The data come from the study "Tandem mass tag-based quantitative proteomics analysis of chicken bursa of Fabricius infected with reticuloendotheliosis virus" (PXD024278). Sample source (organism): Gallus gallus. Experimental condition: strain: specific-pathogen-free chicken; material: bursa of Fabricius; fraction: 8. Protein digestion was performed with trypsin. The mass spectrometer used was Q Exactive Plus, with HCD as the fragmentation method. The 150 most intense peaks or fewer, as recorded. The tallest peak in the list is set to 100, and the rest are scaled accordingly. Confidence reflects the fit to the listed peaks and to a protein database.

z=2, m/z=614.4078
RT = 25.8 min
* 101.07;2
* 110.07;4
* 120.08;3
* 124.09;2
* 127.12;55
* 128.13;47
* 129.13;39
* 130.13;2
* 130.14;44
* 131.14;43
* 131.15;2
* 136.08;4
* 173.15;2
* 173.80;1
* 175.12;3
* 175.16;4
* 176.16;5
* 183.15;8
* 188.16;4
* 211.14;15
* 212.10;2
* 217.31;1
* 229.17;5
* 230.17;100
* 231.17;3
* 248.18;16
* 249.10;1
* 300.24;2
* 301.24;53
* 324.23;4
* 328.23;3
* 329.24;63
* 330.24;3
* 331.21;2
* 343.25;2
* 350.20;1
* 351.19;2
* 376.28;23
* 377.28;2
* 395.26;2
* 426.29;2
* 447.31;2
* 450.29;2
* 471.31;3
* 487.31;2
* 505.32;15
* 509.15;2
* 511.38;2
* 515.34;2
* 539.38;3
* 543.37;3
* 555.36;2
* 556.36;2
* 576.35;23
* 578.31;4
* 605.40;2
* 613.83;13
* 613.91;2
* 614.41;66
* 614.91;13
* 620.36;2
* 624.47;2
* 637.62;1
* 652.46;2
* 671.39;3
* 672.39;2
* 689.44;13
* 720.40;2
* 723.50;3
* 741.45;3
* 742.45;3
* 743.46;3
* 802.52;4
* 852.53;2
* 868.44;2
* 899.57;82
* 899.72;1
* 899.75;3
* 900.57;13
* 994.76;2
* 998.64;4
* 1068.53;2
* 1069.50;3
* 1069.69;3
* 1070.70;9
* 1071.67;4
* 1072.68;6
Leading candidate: [TMT6plex]-VPLIAEK[TMT6plex] [0.99]
PTMs: a TMT 6/10/11-plex tag on the N-terminus and a TMT 6/10/11-plex tag on K7; Cleavages seen: 6 of 6; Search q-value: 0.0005; Residues the ladder does not order: none
Explained peaks:
ion	m/z
reporter ion	127.12
reporter ion	128.13
reporter ion	129.13
reporter ion	130.13
reporter ion	130.14
reporter ion	131.14
reporter ion	131.15
int. PL-CO	183.15
int. PL	211.14
tag ion	230.17
tag ion M+1	231.17
a1	301.24
int. PLI	324.23
b1	329.24
b1 M+1	330.24
y1	376.28
y1 M+1	377.28
int. PLIA	395.26
b2	426.29
y6²⁺	450.29
y2-H2O	487.31
y2	505.32
a3	511.38
b3	539.38
y3	576.35
parent-H2O²⁺	605.40
b4	652.46
y4	689.44
b5	723.50
y5	802.52
b6	852.53
y6	899.57
y6 M+1	900.57